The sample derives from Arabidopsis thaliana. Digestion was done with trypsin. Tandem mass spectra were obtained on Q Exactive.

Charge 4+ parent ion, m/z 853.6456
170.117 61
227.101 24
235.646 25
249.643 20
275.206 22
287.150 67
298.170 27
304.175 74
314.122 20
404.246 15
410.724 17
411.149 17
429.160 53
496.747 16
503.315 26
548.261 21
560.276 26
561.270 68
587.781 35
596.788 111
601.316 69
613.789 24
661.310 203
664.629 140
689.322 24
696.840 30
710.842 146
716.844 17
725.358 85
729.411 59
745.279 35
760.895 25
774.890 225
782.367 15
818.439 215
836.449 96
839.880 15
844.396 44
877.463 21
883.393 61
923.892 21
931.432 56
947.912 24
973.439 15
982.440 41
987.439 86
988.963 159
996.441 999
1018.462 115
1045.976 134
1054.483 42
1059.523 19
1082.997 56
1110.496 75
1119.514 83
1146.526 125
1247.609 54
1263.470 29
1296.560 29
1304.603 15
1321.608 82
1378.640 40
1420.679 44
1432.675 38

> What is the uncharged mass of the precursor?
The expression (m/z − 1.00728) × 4 evaluates to 3410.553 Da.

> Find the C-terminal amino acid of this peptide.
K = lysine.

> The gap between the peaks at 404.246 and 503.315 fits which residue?
The gap equals 99.069 and corresponds to valine (V), which has a residue mass of 99.068.

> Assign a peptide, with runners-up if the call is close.
FRPPPPQGDEAEVPESDMGQTSSNEPEVEKK - 99%

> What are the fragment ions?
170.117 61 ?
227.101 24 int. PE
235.646 25 ?
249.643 20 b4(2+)
275.206 22 y2
287.150 67 b2-NH3
298.170 27 b5(2+)
304.175 74 b2
314.122 20 ?
404.246 15 y3
410.724 17 b7(2+)
411.149 17 ?
429.160 53 int. PESD
496.747 16 b9(2+)
503.315 26 y4
548.261 21 ?
560.276 26 ?
561.270 68 b10(2+)
587.781 35 b11-H2O(2+)
596.788 111 b11(2+)
601.316 69 ?
613.789 24 ?
661.310 203 b12(2+)
664.629 140 y18(3+)
689.322 24 ?
696.840 30 ?
710.842 146 b13(2+)
716.844 17 y13(2+)
725.358 85 ?
729.411 59 y6
745.279 35 ?
760.895 25 ?
774.890 225 ?
782.367 15 y14(2+)
818.439 215 ?
836.449 96 ?
839.880 15 y15(2+)
844.396 44 ?
877.463 21 b8
883.393 61 y16(2+)
923.892 21 ?
931.432 56 ?
947.912 24 y17(2+)
973.439 15 ?
982.440 41 ?
987.439 86 y18-H2O(2+)
988.963 159 ?
996.441 999 y18(2+)
1018.462 115 ?
1045.976 134 y19(2+)
1054.483 42 ?
1059.523 19 y9
1082.997 56 ?
1110.496 75 y20(2+)
1119.514 83 ?
1146.526 125 ?
1247.609 54 y11
1263.470 29 ?
1296.560 29 y24(2+)
1304.603 15 ?
1321.608 82 b12
1378.640 40 ?
1420.679 44 b13
1432.675 38 y13

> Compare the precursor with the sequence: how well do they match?
The error is -1.2 ppm, given a calculated m/z of 853.6466.